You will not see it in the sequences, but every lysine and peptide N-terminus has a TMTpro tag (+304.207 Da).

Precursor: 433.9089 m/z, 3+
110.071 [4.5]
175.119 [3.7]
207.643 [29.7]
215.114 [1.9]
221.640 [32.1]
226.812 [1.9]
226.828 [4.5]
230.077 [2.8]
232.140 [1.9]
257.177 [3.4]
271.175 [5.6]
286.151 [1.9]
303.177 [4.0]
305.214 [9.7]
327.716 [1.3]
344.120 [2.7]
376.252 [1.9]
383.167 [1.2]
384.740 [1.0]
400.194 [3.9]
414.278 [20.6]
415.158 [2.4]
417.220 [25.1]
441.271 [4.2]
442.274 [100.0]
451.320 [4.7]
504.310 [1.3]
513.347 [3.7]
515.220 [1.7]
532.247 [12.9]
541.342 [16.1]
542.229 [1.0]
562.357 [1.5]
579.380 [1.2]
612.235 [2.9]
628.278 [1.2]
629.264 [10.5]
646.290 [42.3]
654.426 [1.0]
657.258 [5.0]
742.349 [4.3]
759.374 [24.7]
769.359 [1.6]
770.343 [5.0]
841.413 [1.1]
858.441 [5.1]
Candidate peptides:
* HVLNDNAGR, 99%
PTMs: only the fixed ones
Elemental formula: C48[13C]7H91N17[15N]2O17
Theoretical neutral mass: 1298.7016 Da
Mass error: +2.5 ppm
Explained intensity: 83%
Species: Bdellovibrio bacteriovorus
Observed mass: 1298.705 Da
Residues the ladder does not order: none
Matched peaks: 175.12 (y1+) | 232.14 (y2+) | 303.18 (y3+) | 417.22 (y4+) | 532.25 (y5+) | 646.29 (y6+) | 759.37 (y7+) | 858.44 (y8+) | 442.27 (b1+) | 221.64 (b1++) | 541.34 (b2+) | 271.18 (b2++) | 654.43 (b3+) | 327.72 (b3++) | 384.74 (b4++) | 215.11 (y2-NH3+) | 286.15 (y3-NH3+) | 400.19 (y4-NH3+) | 515.22 (y5-NH3+) | 628.28 (y6-H2O+) | 629.26 (y6-NH3+) | 742.35 (y7-NH3+) | 841.41 (y8-NH3+) | 414.28 (a1+) | 513.35 (a2+) | 230.08 (int. ND) | 344.12 (int. NDN) | 415.16 (int. NDNA) | 110.07 (immonium H) | 305.21 (cleaved tag)

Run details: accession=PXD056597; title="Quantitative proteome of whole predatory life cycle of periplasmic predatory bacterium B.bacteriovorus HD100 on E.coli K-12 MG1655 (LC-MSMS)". The sample under study is from Bdellovibrio bacteriovorus HD100. Conditions of this sample: strain: HD100 and K-12 MG1655; material: cell pellet; genotype: wild type; medium: Ca/HEPES buffer. Digestion was done with trypsin. Instrument = Orbitrap Fusion Lumos.